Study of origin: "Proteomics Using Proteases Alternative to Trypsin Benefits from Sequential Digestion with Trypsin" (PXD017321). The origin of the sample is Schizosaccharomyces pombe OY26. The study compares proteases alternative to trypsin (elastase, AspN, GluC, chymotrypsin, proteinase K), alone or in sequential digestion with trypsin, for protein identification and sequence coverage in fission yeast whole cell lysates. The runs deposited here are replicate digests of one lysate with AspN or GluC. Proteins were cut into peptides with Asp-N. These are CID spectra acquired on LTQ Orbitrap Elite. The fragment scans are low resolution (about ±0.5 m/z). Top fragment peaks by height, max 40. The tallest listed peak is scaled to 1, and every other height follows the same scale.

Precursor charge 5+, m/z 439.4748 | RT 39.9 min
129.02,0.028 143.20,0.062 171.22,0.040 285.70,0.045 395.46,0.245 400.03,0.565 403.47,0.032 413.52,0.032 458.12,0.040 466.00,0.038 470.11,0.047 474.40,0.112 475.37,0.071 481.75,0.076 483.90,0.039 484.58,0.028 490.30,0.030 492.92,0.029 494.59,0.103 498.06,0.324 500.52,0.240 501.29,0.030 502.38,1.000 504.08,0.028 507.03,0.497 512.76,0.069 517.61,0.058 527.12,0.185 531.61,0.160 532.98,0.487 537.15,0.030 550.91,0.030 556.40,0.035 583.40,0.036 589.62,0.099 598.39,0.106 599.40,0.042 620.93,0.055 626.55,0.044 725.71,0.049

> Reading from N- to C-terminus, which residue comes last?
The residue is lysine (K).

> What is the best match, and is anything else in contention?
1. AVEKVAPGAAKVTKAAVKAGAKK - 99%

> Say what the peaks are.
- a2, 143.20
- b2, 171.22
- y5, 474.40
- y16-H2O^3+, 494.59
- y16^3+, 500.52
- b17^3+, 531.61
- y17^3+, 532.98
- y11^2+, 537.15
- y19^3+, 589.62
- b6, 598.39
- b6 isotope, 599.40